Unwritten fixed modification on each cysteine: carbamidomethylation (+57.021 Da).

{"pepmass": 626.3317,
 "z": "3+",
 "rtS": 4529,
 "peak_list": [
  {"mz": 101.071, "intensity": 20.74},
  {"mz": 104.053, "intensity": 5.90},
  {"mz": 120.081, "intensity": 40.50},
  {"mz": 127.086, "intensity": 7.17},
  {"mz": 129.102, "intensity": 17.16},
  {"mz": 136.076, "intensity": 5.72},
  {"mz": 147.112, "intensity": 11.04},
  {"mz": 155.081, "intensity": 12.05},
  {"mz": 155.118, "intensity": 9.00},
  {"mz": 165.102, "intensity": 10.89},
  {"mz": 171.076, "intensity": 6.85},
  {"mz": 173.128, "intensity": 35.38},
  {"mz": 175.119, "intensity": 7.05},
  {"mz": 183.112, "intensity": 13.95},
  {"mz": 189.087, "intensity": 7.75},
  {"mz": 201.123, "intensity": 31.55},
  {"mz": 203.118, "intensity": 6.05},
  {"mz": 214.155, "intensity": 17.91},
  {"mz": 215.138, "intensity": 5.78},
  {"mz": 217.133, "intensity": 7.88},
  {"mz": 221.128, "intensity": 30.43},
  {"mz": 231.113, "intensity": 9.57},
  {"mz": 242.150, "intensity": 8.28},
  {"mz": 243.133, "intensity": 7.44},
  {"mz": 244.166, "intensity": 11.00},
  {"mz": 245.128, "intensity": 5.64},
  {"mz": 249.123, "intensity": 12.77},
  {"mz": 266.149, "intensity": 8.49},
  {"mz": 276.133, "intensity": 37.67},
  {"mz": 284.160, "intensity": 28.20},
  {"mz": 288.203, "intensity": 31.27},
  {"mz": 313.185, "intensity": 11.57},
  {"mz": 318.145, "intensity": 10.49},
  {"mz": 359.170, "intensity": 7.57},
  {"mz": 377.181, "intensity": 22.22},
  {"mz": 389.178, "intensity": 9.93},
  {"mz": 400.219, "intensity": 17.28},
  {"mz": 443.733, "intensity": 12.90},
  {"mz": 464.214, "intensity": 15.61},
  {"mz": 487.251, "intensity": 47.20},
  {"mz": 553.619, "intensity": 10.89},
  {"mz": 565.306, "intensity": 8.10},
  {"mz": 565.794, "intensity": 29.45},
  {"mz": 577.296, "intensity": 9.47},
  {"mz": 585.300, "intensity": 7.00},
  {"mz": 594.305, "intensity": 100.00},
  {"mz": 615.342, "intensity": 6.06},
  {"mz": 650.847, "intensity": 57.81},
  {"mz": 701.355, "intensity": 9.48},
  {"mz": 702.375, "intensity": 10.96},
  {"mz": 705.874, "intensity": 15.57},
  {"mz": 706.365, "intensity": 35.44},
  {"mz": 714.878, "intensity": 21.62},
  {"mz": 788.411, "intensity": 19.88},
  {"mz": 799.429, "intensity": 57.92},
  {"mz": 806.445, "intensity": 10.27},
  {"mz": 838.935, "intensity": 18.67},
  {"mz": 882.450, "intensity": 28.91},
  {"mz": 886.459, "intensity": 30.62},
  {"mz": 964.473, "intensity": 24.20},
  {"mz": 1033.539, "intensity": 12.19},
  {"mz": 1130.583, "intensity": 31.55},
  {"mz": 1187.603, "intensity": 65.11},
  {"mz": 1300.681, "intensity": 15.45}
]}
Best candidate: ISTFQIGPFSPSKPNEK
Assignment confidence: firm, 99%
Could also be: nothing close
Mods: none; Chemical formula: C86H133N21O26; Calculated monoisotopic mass: 1875.9731 Da; Explained intensity: 86%; Cleavages seen: 14 of 16; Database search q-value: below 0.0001; Protein match: Uncharacterized protein (AXG93_209s1180, A0A176VHK3); Location: 463-479; Observed mass: 1875.973 Da
Labelled peaks: 101.071 [Imm-Q]; 120.081 [Imm-F]; 127.086 [int GP-28]; 129.102 [y1-18]; 147.112 [y1]; 155.081 [int GP]; 171.076 [int ST-18]; 173.128 [a2]; 183.112 [b2-18]; 189.087 [int ST]; 201.123 [b2]; 214.155 [int QI-28]; 217.133 [int PF-28]; 221.128 [int TF-28]; 231.113 [int TF-18]; 242.150 [int QI]; 245.128 [int PF]; 249.123 [int TF]; 276.133 [int FQ]; 284.160 [b3-18]; 313.185 [int PSK]; 359.170 [int TFQ-18]; 377.181 [int TFQ]; 389.178 [int GPFS]; 400.219 [y7^2]; 443.733 [y8^2]; 464.214 [int STFQ]; 487.251 [y4]; 565.794 [y10^2]; 577.296 [b5]; 585.300 [y11-18^2]; 594.305 [y11^2]; 615.342 [y5]; 650.847 [y12^2]; 702.375 [y6]; 705.874 [y13-18^2]; 706.365 [y13-17^2]; 714.878 [y13^2]; 788.411 [y14^2]; 799.429 [y7]; 838.935 [y15^2]; 882.450 [y16^2]; 886.459 [y8]; 1033.539 [y9]; 1130.583 [y10]; 1187.603 [y11]; 1300.681 [y12]

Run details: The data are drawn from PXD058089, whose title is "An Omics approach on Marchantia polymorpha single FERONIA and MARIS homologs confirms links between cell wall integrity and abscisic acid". The sample was obtained from Marchantia polymorpha. Digestion of the proteins employed trypsin. Instrument = Q Exactive Plus; fragmentation = HCD.